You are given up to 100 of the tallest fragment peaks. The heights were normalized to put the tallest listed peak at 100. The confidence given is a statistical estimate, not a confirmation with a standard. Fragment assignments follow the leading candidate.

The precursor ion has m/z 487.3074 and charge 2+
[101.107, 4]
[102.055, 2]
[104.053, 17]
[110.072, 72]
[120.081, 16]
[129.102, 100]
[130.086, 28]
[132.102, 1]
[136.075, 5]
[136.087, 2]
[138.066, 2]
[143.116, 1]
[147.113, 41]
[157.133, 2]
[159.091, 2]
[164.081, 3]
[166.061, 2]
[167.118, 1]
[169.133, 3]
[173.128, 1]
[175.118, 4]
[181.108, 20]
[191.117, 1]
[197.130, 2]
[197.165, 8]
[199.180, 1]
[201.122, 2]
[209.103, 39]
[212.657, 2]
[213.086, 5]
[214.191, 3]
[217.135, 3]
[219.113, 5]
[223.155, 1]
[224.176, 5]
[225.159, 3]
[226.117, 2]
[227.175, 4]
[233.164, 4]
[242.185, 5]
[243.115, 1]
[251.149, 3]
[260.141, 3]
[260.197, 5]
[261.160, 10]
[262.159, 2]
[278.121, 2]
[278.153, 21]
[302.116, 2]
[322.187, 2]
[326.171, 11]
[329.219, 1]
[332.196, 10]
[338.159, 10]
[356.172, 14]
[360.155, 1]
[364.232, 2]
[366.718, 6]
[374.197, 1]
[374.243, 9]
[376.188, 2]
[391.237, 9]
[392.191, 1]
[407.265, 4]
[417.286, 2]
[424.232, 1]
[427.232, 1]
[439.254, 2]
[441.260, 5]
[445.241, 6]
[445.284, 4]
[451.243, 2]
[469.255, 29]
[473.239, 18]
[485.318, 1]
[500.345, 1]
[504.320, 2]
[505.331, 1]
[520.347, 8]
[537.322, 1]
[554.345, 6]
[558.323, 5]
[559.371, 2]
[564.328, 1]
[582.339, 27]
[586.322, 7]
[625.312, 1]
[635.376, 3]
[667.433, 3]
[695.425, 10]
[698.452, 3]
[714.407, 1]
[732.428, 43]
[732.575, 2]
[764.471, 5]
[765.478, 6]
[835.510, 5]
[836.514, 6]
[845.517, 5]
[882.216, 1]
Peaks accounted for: 147.11 y1 +K, 260.20 y2 +I, 407.27 y3 +F, 520.35 y4 +L, 635.38 y5 +D, 732.43 y6 +P, 366.72 y6²⁺, 845.52 y7 +L, 242.19 b2 +KL, 129.10 y1-H2O, 130.09 y1-NH3, 224.18 b2-H2O, 225.16 b2-NH3, 101.11 a1, 214.19 a2, 326.17 int LPD, 374.24 int LFI, 376.19 int DLF, 439.25 int LPDL, 473.24 int PDLF, 586.32 int PDLFI, 120.08 immonium F
Peptide: KLPDLFIK
ID confidence: 99%
Modifications: none; Precursor error: -0.6 ppm; Intensity explained: 42%; Bond coverage: 7 of 7; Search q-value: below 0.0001; Source protein: Laminin subunit alpha-3 (Lama3, Q61789); Residues: 2341-2348
Likely also present: HAFLILMK (2+), giving 209.10 b2, 278.15 y2, 356.17 b3, 391.24 y3, 469.26 b4, 504.32 y4, 582.34 b5, 695.43 b6, 764.47 y6, 835.51 y7

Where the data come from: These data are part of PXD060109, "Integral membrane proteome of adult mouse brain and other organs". The sample was sourced from Mus musculus. Recorded for this sample: genotype: wild type; material: lung; extract: integral membrane fraction (carbonate-extracted); time: adult. Proteins were subjected to digestion with trypsin.